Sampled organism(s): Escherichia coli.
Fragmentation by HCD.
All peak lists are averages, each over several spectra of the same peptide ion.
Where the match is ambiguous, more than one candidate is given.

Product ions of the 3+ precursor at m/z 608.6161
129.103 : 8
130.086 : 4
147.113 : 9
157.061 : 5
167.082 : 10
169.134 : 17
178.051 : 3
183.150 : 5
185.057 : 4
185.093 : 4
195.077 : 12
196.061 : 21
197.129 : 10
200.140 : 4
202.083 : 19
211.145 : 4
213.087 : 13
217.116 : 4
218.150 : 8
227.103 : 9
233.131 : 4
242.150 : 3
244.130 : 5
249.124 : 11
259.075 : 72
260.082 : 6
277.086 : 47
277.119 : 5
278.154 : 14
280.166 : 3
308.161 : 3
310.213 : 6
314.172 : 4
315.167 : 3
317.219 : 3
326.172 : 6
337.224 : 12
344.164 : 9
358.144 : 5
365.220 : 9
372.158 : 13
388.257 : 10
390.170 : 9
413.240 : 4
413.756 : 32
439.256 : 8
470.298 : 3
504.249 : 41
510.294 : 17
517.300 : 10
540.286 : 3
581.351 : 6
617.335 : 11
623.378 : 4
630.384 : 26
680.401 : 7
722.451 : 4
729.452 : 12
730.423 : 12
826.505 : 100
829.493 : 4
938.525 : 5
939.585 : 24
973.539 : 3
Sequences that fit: {"SNIQC[Glutathione]GSVLLPEMK": "firm"}
Modifications: glutathionylation on C5
Formula: C74H126N20O27S3
Cleavages seen: 9 of 13
Protein match: Metalloprotease PmbA (pmbA, P0AFK0)
Position in protein: 433-446
Taxon: Escherichia coli
Order not shown by the fragments: S1-N2, Q4-C5, G6-S7, P11-E12
Peak identities:
y4 504.249
b2 202.083
y2 278.154
y6 730.423
y5 617.335
y1 147.113
y3-NH3 390.170
y1-H2O 129.103
y1-NH3 130.086
y7 829.493
b2-NH3 185.057
y9 973.539
b3 315.167